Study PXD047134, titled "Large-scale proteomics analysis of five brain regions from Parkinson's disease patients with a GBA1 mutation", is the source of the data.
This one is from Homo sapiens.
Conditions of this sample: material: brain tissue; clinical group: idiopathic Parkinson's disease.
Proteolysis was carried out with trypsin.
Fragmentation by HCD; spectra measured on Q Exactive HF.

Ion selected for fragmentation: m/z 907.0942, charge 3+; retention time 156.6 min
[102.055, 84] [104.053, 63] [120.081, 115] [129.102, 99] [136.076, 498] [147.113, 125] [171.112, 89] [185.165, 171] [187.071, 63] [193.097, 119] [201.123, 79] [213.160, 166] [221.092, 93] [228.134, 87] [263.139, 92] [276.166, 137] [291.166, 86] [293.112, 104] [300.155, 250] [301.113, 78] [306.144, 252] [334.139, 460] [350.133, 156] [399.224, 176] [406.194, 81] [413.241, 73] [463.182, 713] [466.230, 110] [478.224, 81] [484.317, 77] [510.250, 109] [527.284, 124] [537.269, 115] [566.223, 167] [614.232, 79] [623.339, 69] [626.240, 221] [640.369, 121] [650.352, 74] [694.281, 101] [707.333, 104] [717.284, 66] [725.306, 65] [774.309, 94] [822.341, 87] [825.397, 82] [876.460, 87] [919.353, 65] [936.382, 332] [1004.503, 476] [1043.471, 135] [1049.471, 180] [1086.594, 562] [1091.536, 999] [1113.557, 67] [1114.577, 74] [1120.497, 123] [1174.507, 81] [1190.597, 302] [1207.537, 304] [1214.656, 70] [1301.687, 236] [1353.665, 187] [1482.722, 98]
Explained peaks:
m/z 102.055: immonium E
m/z 104.053: immonium M
m/z 129.102: y1-H2O
m/z 147.113: y1
m/z 171.112: b2
m/z 228.134: GLG internal
m/z 291.166: y3
m/z 300.155: b3
m/z 301.113: GNE internal
m/z 406.194: y4
m/z 413.241: b4
m/z 510.250: b5-NH3
m/z 527.284: b5
m/z 566.223: y5
m/z 623.339: b6-NH3
m/z 640.369: b6
m/z 694.281: y6
m/z 822.341: y7
m/z 919.353: y8-NH3
m/z 936.382: y8
m/z 1049.471: y9
m/z 1113.557: b11
m/z 1120.497: y10
m/z 1207.537: y11
Sequences that fit:
  LGELNIGMDGLGNEVSALNQQC[Carbamidomethyl]N[Deamidated]GSK (confident, 99%)
Mods: carbamidomethylation on C22 and deamidation on N23
Theoretical neutral mass: 2718.2589 Da
Error: +0.7 ppm
Matched intensity: 27%
Bond coverage: 16 of 25
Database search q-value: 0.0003
Order not fixed by the main ion series: L1-G2, G7-L11, G12-V15, G24-S25